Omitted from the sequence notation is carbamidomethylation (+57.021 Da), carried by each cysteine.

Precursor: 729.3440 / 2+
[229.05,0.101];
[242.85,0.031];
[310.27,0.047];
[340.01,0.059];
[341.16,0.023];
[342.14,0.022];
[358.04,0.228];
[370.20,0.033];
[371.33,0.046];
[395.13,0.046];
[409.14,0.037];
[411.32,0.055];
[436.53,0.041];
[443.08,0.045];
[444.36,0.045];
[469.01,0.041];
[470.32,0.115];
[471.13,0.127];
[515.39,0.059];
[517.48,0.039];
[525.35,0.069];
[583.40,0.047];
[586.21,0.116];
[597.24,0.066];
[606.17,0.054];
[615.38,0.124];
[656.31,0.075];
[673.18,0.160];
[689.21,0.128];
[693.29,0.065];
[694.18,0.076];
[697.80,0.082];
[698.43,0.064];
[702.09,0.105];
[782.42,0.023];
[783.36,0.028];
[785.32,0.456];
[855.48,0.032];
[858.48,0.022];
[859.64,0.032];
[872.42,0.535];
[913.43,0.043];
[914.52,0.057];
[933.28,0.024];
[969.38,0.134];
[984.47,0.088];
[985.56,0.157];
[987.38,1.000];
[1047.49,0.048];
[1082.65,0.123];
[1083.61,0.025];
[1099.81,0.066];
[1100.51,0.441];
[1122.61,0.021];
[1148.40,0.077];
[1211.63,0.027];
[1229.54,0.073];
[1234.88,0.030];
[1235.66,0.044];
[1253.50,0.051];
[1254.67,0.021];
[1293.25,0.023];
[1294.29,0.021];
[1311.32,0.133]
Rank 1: DLEIDSPYNTYK
Conf.: 0.99
Alternatives: none found
Mods: none
Calculated monoisotopic mass: 1456.6722 Da
Share of listed intensity explained: 65%
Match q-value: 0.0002
Measured neutral mass: 1456.673 Da
Order taken from the database: D1-L2, P7-Y8
Annotated peaks:
b2	229.05
y2	310.27
b3-18	340.01
b3	358.04
y3	411.32
a4	443.08
b4	471.13
y4	525.35
b5	586.21
y10^2	615.38
b6	673.18
y6	785.32
y7-17	855.48
y7	872.42
b8	933.28
y8-18	969.38
y8	987.38
b9	1047.49
y9	1100.51
b10	1148.40
y10-18	1211.63
y10	1229.54
b11	1311.32

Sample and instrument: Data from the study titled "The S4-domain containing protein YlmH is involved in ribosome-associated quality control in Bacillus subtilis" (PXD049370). Sampled organism(s): Bacillus subtilis subsp. subtilis str. 168. Experimental condition: strain: 168; material: cells; medium: LB; extract: anti-FLAG affinity pull-down, in-gel tryptic digest. Enzymatic digestion was performed using trypsin. The measurements were made on Q Exactive Plus. Low-resolution MS/MS; allow 0.5 m/z on fragment masses.